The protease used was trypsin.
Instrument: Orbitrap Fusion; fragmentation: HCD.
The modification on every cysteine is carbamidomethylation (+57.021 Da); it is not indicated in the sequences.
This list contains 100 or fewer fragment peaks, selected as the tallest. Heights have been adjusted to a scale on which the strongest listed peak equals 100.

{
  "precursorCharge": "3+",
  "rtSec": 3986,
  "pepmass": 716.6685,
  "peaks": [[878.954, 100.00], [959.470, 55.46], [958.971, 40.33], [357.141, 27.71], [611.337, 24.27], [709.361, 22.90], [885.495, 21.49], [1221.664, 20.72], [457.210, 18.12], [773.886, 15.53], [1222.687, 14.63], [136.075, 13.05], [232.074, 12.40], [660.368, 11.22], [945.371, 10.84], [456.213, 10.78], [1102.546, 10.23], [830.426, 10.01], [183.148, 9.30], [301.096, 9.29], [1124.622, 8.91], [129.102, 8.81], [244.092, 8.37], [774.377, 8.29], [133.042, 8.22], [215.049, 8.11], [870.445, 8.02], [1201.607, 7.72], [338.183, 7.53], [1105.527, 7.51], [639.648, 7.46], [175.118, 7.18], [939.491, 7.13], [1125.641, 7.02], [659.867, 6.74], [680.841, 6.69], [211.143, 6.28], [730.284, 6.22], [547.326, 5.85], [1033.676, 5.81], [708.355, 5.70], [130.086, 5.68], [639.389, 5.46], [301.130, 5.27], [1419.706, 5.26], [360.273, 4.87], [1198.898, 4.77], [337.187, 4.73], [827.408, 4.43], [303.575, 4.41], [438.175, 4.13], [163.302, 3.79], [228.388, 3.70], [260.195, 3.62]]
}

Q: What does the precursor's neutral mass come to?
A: Computed: 2146.984 Da. Method: (m/z − 1.00728) × 3.

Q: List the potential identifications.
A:
1. ACCPLEGVRPSPQQTEYR	high, 99%

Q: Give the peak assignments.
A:
175.118,y1+
338.183,y2+
1105.527,y9+
680.841,y11++
709.361,y12++
773.886,y13++
830.426,y14++
878.954,y15++
958.971,y16++
639.648,y16+++
232.074,b2+
870.445,y15-NH3++
133.042,Imm-C(cam)
136.075,Imm-Y
959.470,y16++ iso1